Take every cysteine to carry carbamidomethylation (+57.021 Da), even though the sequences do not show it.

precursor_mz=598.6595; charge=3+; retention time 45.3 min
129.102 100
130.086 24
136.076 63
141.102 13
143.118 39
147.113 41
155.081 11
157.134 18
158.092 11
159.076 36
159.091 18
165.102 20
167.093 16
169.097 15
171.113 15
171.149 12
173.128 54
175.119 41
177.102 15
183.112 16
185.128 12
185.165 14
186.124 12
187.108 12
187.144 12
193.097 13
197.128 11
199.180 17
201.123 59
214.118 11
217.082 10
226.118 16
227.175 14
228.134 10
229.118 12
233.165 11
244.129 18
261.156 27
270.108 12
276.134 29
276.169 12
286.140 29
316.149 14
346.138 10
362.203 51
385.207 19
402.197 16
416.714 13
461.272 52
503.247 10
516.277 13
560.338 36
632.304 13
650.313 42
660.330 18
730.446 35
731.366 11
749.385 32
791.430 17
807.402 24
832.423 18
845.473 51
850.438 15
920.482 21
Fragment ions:
129.102,y1-18
130.086,y1-17
147.113,y1
159.076,b2
244.129,y2-17
261.156,y2
286.140,int DGL
316.149,int TVD
362.203,y3
385.207,int VDGL
402.197,b4
416.714,b8-18(2+)
461.272,y4
503.247,b5
560.338,y5
632.304,b6-18
650.313,b6
730.446,y7
731.366,b7-18
749.385,b7
832.423,b8-18
845.473,y8
850.438,b8
ID: TGKDTFVTVDGLVVTNK (secure)
Mods: none | Explained intensity: 48% | Protein: UTP-monosaccharide-1-phosphate uridylyltransferase (PHATRDRAFT_23639, B7GCG1) | Taxon: Phaeodactylum tricornutum | Stretches of unproven order: T1-G2, K3-D4, G11-L12

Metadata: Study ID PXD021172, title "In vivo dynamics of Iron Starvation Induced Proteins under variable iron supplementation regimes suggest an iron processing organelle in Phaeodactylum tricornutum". The sample was obtained from Phaeodactylum tricornutum. Experimental condition: material: cells. Proteins were digested with trypsin. Measurements were performed with Q Exactive Plus as the instrument.